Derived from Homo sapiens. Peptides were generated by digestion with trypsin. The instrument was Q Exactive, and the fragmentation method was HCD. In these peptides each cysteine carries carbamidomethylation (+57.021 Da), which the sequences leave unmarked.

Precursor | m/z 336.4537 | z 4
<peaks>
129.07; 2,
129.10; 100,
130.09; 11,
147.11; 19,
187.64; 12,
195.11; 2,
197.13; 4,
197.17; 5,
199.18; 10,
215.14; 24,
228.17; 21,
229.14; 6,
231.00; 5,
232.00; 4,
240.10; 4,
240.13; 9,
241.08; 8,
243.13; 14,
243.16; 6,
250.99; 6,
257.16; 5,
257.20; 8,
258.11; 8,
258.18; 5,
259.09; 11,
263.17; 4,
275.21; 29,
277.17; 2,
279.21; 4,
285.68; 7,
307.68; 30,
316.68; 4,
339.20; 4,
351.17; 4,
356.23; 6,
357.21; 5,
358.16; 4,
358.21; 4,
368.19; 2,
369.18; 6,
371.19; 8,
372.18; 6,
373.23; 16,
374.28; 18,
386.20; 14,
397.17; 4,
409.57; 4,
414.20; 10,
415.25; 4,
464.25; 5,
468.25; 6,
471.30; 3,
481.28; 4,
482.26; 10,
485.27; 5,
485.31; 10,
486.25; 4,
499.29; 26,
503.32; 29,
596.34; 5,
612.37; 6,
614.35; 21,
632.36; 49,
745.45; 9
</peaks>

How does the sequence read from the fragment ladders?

The precursor is at m/z 336.4537, its charge is 4+, and its neutral mass is 1341.786 Da.

y fragments, read from the C-terminus, starting with one water and one proton (19.018):
y1 147.11: +128.09 = K
y2 275.21: +128.10 = K
y3 374.28: +99.07 = V
y4 503.32: +129.04 = E
y5 632.36: +129.04 = E
y6 745.45: +113.09 = L/I
Between the last y ion and the whole peptide (MH+): 597.34 = an unassigned stretch

b ladder (N-terminus first), start = proton (1.007):
b2 228.17: +227.16 = a mass that would fit K + V
b3 356.23: +128.06 = Q
b4 485.27: +129.04 = E

Joining the ladders at b 485.27 and y 745.45: 113.08 = L/I

Together the steps give [227.16]QELLEEVKK, with each open stretch written as its mass. Mass does not tell L from I, so L stands for either.

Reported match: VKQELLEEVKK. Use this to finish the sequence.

The gap of 227.16 is VK, calculated 227.163.
The whole peptide comes to 1341.787 Da, against 1341.786 measured.

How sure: firm
Fragment annotation: {"147.11": "y1", "275.21": "y2", "374.28": "y3", "187.64": "y3^2+", "503.32": "y4", "632.36": "y5", "316.68": "y5^2+", "745.45": "y6", "373.23": "y6^2+", "415.25": "y10^3+", "228.17": "b2", "356.23": "b3", "485.27": "b4", "129.10": "y1-18", "130.09": "y1-17", "257.20": "y2-18", "258.18": "y2-17", "485.31": "y4-18", "243.16": "y4-18^2+", "614.35": "y5-18", "307.68": "y5-18^2+", "339.20": "b3-17", "215.14": "int(EL-28)", "240.10": "int(QE-18)", "241.08": "int(EE-18)", "243.13": "int(EL)", "257.16": "int(KQ)", "258.11": "int(QE)", "259.09": "int(EE)", "357.21": "int(EVK)", "358.16": "int(EEV)", "368.19": "int(KQE-18)", "371.19": "int(QEL)", "372.18": "int(LEE)", "386.20": "int(KQE)", "486.25": "int(EEVK)", "499.29": "int(KQEL)"}